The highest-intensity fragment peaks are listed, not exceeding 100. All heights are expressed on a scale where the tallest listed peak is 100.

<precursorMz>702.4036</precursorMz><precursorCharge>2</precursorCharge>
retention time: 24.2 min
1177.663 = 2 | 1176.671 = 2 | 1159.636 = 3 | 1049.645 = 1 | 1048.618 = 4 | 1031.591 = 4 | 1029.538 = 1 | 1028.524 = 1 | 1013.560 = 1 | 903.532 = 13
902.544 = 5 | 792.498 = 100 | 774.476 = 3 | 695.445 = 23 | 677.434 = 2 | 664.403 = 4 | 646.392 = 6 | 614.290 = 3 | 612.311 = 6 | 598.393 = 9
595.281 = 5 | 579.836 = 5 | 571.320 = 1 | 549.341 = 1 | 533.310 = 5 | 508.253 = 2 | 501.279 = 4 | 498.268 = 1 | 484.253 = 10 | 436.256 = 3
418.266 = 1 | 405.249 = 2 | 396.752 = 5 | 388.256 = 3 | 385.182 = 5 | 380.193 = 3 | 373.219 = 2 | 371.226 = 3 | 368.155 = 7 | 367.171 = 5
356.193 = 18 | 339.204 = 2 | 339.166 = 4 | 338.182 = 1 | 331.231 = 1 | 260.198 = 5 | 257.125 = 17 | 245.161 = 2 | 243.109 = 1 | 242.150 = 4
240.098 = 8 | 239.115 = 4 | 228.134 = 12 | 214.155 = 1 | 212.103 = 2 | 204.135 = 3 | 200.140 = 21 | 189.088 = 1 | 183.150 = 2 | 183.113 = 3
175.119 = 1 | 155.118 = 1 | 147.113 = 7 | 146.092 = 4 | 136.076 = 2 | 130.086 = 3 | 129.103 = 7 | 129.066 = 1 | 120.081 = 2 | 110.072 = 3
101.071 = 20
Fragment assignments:
immonium Q: 101.071
y1-H2O: 129.103
y1-NH3: 130.086
y1: 147.113
a2: 200.140
int LQ-CO: 214.155
b2: 228.134
int LQ: 242.150
int QQ: 257.125
y2: 260.198
b3-H2O: 338.182
b3-NH3: 339.166
int PLQ: 339.204
b3: 356.193
y3-NH3: 371.226
int QQQ: 385.182
y3: 388.256
y7²⁺: 396.752
int PPPL: 405.249
int PPLQ: 436.256
b4: 484.253
int LQQQ: 498.268
int PPPLQ: 533.310
int PPLQI: 549.341
b5-NH3: 595.281
y5: 598.393
b5: 612.311
int PPPLQI: 646.392
y6: 695.445
y7: 792.498
y8-NH3: 903.532
y9-NH3: 1031.591
y9: 1048.618
y10: 1176.671
Best match: NLQQQPPPLQIK
Certainty: 0.99
Alternative assignments: nothing close
Intensity explained: 77%; Cleavages seen: 9 of 11; Source protein: TOX high mobility group box family member 4 (TOX4, O94842); Protein's organism: Homo sapiens

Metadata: Species of origin: Homo sapiens. Experimental condition: run type: fraction series; strain: Hep3B; material: cells; health: hepatocellular carcinoma; method: Q Exactive, data-dependent LC-MS/MS; fraction: fraction 6. How were the ions fragmented? By HCD.